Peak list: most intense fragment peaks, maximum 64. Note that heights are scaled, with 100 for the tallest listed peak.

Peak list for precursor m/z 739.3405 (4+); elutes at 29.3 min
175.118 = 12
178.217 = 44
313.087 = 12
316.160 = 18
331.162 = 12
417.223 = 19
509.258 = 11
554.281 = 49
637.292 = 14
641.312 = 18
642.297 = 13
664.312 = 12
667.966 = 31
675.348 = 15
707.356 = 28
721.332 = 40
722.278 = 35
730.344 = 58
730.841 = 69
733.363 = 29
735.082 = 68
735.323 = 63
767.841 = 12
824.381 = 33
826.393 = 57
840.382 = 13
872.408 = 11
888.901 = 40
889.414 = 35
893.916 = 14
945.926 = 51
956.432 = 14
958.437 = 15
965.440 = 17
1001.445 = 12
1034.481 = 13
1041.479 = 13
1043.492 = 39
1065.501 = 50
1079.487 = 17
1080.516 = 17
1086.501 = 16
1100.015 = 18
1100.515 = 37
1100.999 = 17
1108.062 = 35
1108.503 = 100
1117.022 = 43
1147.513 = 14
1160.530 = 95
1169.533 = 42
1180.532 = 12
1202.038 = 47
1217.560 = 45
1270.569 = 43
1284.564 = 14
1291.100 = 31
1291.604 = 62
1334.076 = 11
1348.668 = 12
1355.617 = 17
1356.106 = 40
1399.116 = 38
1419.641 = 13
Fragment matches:
  175.118 y1
  417.223 c3
  554.281 c4
  637.292 z5+H
  641.312 c5
  642.297 c11++
  667.966 b17+++
  721.332 y6-H2O
  735.082 parent-NH3++++
  735.323 b6-NH3
  767.841 c13++
  824.381 z7
  826.393 c7
  840.382 y7
  888.901 c15++
  893.916 z15++
  945.926 c16++
  958.437 z16++
  1001.445 b17++
  1065.501 z9
  1100.015 b19-NH3++
  1100.515 b19-NH3++ isotope
  1108.503 b19++
  1117.022 c19++
  1160.530 c20++
  1169.533 c10
  1217.560 c21++
  1291.100 c22++
  1291.604 c22++ isotope
  1355.617 c23++
  1399.116 c24++
Match: RDQHSQGDVENNHIENQLTSNFESR, firm
Modifications: none
Molecular formula: C119H184N42O47
Error: +1.0 ppm
Bond coverage: 18 of 24
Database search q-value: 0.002
Measured neutral mass: 2953.333 Da
Order taken from the database: R1-Q3, Q6-G7, D8-V9, N12-H13, I14-E15

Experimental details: Sample conditions: run type: standard; material: synthetic tryptic peptide pool. The mass spectrometer used was Orbitrap Fusion ETD, with EThcD as the fragmentation method. Sample: chemically synthesised peptides.